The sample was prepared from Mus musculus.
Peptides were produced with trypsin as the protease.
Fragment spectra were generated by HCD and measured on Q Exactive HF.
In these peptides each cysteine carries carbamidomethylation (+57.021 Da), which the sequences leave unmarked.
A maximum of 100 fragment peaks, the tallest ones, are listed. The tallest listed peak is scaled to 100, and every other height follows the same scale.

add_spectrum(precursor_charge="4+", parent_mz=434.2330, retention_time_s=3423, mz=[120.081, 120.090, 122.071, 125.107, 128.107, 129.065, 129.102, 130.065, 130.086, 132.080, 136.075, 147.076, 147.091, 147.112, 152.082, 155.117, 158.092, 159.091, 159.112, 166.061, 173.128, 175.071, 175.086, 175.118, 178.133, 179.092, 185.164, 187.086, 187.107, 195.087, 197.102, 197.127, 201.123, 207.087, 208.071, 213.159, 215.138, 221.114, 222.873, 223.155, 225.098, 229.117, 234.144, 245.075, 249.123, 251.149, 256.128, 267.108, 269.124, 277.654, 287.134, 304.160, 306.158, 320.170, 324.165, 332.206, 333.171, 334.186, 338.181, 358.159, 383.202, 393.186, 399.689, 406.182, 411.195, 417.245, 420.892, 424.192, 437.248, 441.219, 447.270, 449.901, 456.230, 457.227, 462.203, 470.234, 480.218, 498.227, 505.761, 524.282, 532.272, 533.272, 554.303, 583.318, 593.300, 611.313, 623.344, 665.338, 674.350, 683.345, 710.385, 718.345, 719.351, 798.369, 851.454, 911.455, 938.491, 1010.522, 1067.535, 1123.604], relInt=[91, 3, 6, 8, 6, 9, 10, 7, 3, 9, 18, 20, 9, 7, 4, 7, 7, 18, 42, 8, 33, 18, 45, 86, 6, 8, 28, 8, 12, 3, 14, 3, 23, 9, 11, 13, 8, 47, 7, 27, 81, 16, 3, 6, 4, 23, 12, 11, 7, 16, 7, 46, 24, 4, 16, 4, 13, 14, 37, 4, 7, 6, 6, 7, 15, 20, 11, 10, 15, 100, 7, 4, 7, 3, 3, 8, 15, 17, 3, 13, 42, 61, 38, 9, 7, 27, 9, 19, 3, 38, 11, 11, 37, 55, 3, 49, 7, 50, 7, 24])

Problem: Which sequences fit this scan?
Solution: LSSVSHIVLDEIHER
ID confidence: near certain

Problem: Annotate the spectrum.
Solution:
175.118	y1 +R
304.160	y2 +E
441.219	y3 +H
221.114	y3++
554.303	y4 +I
277.654	y4++
683.345	y5 +E
798.369	y6 +D
399.689	y6++
911.455	y7 +L
456.230	y7++
1010.522	y8 +V
505.761	y8++
1123.604	y9 +I
420.892	y10+++ +H
674.350	y11++ +S
449.901	y11+++
201.123	b2 +LS
611.313	b6
306.158	b6++
158.092	y1-NH3
287.134	y2-NH3
424.192	y3-NH3
665.338	y5-H2O
333.171	y5-H2O++
593.300	b6-H2O
173.128	a2
583.318	a6
147.076	internal SS-CO
159.112	internal SV-CO
175.071	internal SS
185.164	internal IV-CO
187.107	internal SV
197.102	internal SH-CO
207.087	internal SH-H2O
213.159	internal IV
223.155	internal HI-CO
225.098	internal SH
229.117	internal LD
245.075	internal DE
251.149	internal HI
267.108	internal HE
320.170	internal SHI-H2O
324.165	internal VSH
338.181	internal SHI
358.159	internal LDE
411.195	internal SVSH
437.248	internal VSHI
457.227	internal VLDE

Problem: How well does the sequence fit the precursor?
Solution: The theoretical m/z is 434.2350, which gives an error of -4.6 ppm.